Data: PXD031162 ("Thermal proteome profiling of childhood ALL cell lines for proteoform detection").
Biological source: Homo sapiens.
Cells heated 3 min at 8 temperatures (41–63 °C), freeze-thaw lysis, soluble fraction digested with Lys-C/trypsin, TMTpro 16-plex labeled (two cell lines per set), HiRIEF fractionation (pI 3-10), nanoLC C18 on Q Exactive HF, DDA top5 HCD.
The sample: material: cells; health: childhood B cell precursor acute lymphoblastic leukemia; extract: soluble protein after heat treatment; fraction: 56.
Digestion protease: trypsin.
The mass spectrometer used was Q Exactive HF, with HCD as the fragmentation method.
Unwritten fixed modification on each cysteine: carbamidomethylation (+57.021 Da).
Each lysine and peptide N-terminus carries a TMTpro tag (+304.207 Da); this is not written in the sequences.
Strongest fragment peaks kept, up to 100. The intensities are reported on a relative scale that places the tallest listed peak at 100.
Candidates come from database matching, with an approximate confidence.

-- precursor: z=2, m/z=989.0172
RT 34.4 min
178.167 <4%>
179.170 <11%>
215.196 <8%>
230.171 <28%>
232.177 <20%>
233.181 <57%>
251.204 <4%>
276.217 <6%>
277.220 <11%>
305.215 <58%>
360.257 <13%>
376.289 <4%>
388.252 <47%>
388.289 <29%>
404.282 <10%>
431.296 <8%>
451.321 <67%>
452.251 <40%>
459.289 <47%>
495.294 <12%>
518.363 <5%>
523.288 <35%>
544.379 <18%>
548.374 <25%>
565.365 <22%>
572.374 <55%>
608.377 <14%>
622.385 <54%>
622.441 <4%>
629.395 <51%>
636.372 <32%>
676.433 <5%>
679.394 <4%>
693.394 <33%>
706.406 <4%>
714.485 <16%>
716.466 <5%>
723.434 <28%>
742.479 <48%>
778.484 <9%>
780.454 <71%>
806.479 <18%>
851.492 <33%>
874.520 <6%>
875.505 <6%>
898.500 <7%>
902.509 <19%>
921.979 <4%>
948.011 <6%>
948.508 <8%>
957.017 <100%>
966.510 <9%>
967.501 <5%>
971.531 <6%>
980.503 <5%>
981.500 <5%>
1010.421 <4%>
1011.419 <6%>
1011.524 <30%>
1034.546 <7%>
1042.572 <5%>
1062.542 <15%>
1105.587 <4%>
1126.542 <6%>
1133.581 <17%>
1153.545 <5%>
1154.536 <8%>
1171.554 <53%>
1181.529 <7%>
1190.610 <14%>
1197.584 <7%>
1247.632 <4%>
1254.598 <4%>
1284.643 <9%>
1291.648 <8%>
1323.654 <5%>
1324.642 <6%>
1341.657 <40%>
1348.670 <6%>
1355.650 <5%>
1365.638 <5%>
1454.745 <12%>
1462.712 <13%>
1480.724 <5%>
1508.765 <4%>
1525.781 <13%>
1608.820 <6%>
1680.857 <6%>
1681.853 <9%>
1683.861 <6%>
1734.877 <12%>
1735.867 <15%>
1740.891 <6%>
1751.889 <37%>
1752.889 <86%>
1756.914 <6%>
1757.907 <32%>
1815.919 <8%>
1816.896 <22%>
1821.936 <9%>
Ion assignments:
m/z 451.321: y(1)+ +K
m/z 565.365: y(2)+ +N
m/z 622.385: y(3)+ +G
m/z 723.434: y(4)+ +T
m/z 780.454: y(5)+ +G
m/z 851.492: y(6)+ +A
m/z 1011.524: y(7)+ +C
m/z 1171.554: y(8)+ +C
m/z 1284.643: y(9)+ +I
m/z 1341.657: y(10)+ +G
m/z 1454.745: y(11)+ +L
m/z 1525.781: y(12)+ +A
m/z 452.251: b(1)+ +M(ox)
m/z 523.288: b(2)+ +A
m/z 636.372: b(3)+ +L
m/z 693.394: b(4)+ +G
m/z 806.479: b(5)+ +I
m/z 966.510: b(6)+ +C
m/z 1126.542: b(7)+ +C
m/z 1197.584: b(8)+ +A
m/z 1254.598: b(9)+ +G
m/z 1355.650: b(10)+ +T
m/z 706.406: y(4)-NH3+
m/z 1153.545: y(8)-H2O+
m/z 1154.536: y(8)-NH3+
m/z 1323.654: y(10)-H2O+
m/z 1324.642: y(10)-NH3+
m/z 1508.765: y(12)-NH3+
m/z 459.289: b(2)-CH4SO+
m/z 572.374: b(3)-CH4SO+
m/z 629.395: b(4)-CH4SO+
m/z 742.479: b(5)-CH4SO+
m/z 902.509: b(6)-CH4SO+
m/z 1062.542: b(7)-CH4SO+
m/z 1133.581: b(8)-CH4SO+
m/z 1291.648: b(10)-CH4SO+
m/z 1348.670: b(11)-CH4SO+
m/z 1462.712: b(12)-CH4SO+
m/z 495.294: a(2)+
m/z 608.377: a(3)+
m/z 778.484: a(5)+
m/z 957.017: prec-CH4SO++
m/z 980.503: prec-NH3++
m/z 305.215: cleaved tag
Ranked matches:
1. M(ox)ALGICCAGTGNK: very strong, 99%
Modifications: oxidation on M1 | Mass error: +3.0 ppm | Matched intensity: 61% | Backbone bonds with an ion: 12 of 12 | Source protein: 26S proteasome non-ATPase regulatory subunit 1 (PSMD1, Q99460) | Residues: 654-666 | Taxon: Homo sapiens | Observed mass: 1976.020 Da